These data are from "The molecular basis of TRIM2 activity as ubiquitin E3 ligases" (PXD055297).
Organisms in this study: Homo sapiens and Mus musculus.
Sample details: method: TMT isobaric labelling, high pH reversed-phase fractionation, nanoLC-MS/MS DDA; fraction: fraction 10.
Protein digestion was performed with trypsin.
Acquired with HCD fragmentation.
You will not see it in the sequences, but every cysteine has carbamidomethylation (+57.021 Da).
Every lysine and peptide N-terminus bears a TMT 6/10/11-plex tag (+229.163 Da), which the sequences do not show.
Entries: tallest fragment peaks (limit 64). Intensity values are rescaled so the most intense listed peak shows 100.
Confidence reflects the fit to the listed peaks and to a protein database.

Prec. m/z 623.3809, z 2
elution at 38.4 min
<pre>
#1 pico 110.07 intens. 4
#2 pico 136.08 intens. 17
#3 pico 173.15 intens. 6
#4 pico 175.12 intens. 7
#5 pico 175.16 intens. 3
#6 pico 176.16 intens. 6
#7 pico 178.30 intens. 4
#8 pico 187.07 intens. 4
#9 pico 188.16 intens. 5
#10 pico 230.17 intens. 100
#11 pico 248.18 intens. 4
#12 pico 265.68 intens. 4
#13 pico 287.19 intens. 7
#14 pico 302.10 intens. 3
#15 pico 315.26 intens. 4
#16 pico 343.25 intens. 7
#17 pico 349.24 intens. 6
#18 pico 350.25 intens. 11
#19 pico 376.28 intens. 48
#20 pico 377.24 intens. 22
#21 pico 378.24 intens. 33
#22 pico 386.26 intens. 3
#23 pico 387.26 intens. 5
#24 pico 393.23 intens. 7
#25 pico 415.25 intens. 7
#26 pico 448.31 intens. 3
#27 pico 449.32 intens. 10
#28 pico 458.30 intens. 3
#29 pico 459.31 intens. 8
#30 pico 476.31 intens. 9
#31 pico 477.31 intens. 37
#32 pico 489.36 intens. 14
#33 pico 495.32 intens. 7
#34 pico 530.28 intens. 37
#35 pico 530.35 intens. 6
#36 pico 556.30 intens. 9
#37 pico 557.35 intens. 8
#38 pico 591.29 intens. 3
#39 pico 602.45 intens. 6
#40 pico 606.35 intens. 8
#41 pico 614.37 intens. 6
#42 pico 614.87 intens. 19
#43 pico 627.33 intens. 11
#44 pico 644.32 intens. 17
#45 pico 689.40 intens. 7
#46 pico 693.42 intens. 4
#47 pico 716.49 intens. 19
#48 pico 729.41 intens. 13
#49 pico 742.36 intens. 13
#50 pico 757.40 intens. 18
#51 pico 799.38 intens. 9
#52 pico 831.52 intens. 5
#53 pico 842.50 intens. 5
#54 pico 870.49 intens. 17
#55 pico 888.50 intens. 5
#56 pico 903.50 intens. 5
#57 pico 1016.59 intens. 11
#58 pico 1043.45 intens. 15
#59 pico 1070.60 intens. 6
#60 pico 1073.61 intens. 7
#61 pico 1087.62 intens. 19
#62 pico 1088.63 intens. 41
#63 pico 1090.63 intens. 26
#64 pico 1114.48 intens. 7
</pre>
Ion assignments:
ion	m/z
y1 +K	376.28
y2 +I	489.36
y3 +L	602.45
y4 +N	716.49
y5 +D	831.52
b1 +G	287.19
b2 +Q	415.25
b3 +D	530.28
b4 +N	644.32
b5 +L	757.40
b6 +I	870.49
a2	387.26
a5	729.41
a6	842.50
parent-17^2	614.87
tag ion	230.17
Match: GQDNLIK (prob. 99%)
PTMs: only the fixed ones
Cleavages seen: 6 of 6
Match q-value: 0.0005
Precursor neutral mass: 1244.747 Da
Residues whose order the peaks leave open: none